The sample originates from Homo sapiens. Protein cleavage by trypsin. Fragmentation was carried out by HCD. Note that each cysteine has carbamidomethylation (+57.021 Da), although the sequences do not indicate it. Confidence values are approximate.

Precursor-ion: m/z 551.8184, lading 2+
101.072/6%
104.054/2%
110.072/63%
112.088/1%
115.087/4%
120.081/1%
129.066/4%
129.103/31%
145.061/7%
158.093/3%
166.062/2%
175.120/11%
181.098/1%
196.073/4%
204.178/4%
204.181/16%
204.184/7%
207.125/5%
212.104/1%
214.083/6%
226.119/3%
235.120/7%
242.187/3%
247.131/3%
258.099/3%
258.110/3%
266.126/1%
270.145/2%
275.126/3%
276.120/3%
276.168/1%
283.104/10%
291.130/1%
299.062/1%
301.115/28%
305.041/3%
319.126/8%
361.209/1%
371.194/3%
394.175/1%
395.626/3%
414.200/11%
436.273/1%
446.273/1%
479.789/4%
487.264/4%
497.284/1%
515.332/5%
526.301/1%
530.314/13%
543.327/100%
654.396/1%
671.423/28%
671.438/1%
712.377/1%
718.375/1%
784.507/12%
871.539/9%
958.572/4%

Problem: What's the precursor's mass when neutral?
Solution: 1101.622 Da [(m/z − 1.00728) × 2].

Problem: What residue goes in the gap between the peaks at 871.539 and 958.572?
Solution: Here the gap is 87.033, a match for serine (S) with its residue mass of 87.032.

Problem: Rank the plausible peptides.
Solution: [+43.0058]-TSSLKPAVTR (prob. 0.99)

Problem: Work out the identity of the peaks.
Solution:
mz,ion
543.327,y5
671.423,y6
301.115,b3-H2O
784.507,y7
175.120,y1
414.200,b4-H2O
871.539,y8
319.126,b3
145.061,b1
214.083,b2-H2O
479.789,y9++
958.572,y9
242.187,int. LK
158.093,y1-NH3
436.273,y8++
276.168,y2
526.301,y5-NH3
291.130,a3
112.088,Imm-R-NH3
654.396,y6-NH3
446.273,y4